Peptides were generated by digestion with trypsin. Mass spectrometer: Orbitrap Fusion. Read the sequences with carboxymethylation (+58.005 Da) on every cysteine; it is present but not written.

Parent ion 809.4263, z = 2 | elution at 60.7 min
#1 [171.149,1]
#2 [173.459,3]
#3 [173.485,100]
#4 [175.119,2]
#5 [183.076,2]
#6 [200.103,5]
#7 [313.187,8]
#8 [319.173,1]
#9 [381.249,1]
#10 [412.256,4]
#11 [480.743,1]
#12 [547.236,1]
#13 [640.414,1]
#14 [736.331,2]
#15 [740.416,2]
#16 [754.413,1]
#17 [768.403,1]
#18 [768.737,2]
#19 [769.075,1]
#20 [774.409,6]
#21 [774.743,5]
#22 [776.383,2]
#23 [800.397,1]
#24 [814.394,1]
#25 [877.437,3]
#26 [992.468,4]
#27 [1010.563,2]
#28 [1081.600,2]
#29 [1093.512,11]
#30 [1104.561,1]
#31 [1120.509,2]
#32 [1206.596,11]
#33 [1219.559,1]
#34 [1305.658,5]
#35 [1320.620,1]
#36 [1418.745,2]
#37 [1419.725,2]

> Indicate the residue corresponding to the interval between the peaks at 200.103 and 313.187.
It works out to 113.084, which fits leucine or isoleucine (L/I) (residue mass 113.084).

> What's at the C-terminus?
It is arginine (R).

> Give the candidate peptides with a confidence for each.
- AQLVITDTTLQDSGR | 0.99

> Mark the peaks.
y1+ (175.12), b2-NH3+ (183.08), b2+ (200.10), b3+ (313.19), y3+ (319.17), b4+ (412.26), y7+ (776.38), y8+ (877.44), y9+ (992.47), y10+ (1093.51), y11+ (1206.60), y12+ (1305.66), y13+ (1418.75)